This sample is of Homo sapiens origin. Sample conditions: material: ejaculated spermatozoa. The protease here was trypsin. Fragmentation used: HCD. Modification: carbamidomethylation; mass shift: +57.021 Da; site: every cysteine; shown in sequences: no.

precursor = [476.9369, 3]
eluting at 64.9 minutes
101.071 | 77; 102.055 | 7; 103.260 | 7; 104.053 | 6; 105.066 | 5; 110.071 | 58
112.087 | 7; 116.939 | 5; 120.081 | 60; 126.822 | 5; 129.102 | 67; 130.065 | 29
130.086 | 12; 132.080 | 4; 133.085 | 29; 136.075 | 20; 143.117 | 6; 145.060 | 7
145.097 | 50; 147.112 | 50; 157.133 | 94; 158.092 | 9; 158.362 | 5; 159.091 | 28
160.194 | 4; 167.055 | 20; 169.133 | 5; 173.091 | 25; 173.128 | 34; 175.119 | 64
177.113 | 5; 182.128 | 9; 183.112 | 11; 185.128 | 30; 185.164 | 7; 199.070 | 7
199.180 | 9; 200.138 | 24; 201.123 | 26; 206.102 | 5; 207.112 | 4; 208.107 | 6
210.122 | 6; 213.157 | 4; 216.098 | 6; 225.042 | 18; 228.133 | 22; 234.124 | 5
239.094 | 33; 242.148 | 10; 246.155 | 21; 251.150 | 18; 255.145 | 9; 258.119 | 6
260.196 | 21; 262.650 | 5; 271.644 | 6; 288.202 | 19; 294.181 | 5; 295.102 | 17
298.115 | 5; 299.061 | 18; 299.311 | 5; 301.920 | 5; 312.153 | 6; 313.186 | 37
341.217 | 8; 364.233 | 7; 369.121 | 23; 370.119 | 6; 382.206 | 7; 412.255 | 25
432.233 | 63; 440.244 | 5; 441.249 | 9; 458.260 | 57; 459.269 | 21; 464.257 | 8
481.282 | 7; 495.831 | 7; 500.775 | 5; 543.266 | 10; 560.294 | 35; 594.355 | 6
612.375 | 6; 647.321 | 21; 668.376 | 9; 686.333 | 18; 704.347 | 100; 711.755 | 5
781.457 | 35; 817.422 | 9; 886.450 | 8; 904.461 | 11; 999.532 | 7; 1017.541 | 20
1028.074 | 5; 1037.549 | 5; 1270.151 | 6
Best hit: ALQVLSIGSQWAR - 0.99
Calculated monoisotopic mass: 1427.7885 Da
Error: +0.3 ppm
Protein match: Spermatogenesis-associated protein 31E1 (SPATA31E1, Q6ZUB1)
Species: Homo sapiens
Measured neutral mass: 1427.789 Da
Peak assignments: 101.071 imm. Q | 112.087 imm. R-NH3 | 157.133 a2 | 158.092 y1-NH3 | 159.091 imm. W | 175.119 y1 | 185.128 b2 | 208.107 y3-NH3 2+ | 246.155 y2 | 313.186 b3 | 341.217 internal LQV | 412.255 b4 | 432.233 y3 | 543.266 y4-NH3 | 560.294 y4 | 594.355 b6-H2O | 612.375 b6 | 647.321 y5 | 686.333 y6-H2O | 704.347 y6 | 817.422 y7 | 886.450 y8-H2O | 904.461 y8 | 999.532 y9-H2O | 1017.541 y9